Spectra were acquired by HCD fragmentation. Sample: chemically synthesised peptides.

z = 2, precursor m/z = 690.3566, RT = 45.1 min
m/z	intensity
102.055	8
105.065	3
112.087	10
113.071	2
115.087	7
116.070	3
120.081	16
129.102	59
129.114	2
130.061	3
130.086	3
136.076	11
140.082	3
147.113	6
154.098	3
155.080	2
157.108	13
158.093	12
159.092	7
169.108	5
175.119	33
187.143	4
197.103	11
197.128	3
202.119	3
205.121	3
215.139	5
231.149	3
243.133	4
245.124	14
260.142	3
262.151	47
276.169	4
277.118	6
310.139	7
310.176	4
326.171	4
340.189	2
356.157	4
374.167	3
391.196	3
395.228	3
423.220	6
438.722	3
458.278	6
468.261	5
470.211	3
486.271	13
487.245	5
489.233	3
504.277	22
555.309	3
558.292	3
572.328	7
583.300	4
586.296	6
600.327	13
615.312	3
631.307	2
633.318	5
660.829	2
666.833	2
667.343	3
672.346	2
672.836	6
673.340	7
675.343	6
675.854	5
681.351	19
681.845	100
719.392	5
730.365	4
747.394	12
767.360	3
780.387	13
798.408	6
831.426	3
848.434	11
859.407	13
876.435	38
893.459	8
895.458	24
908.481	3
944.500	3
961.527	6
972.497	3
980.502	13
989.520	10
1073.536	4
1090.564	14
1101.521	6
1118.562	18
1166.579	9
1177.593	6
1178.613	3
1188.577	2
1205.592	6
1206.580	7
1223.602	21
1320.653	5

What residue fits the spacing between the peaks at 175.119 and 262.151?
The residue matching the gap of 87.032 is serine (S), residue mass 87.032.

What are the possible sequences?
RGWSIFELESR [0.99]

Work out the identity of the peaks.
175.119: y1+
262.151: y2+
391.196: y3+
504.277: y4+
633.318: y5+
780.387: y6+
980.502: y8+
1166.579: y9+
1223.602: y10+
487.245: b4+
600.327: b5+
747.394: b6+
876.435: b7+
438.722: b7++
989.520: b8+
1118.562: b9+
1205.592: b10+
157.108: y1-H2O+
158.093: y1-NH3+
245.124: y2-NH3+
374.167: y3-NH3+
486.271: y4-H2O+
615.312: y5-H2O+
1206.580: y10-NH3+
197.103: b2-NH3+
470.211: b4-NH3+
583.300: b5-NH3+
730.365: b6-NH3+
859.407: b7-NH3+
972.497: b8-NH3+
1188.577: b10-NH3+
129.114: a1+
572.328: a5+
961.527: a8+
1090.564: a9+
1177.593: a10+
681.351: prec-H2O++
681.845: prec-NH3++
215.139: int(EL-CO)
243.133: int(EL)
277.118: int(FE)
102.055: Imm-E
112.087: Imm-R-NH3
120.081: Imm-F
159.092: Imm-W

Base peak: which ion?
The ion observed at m/z 681.845 is prec-NH3++. It represents the whole peptide after loss of ammonia.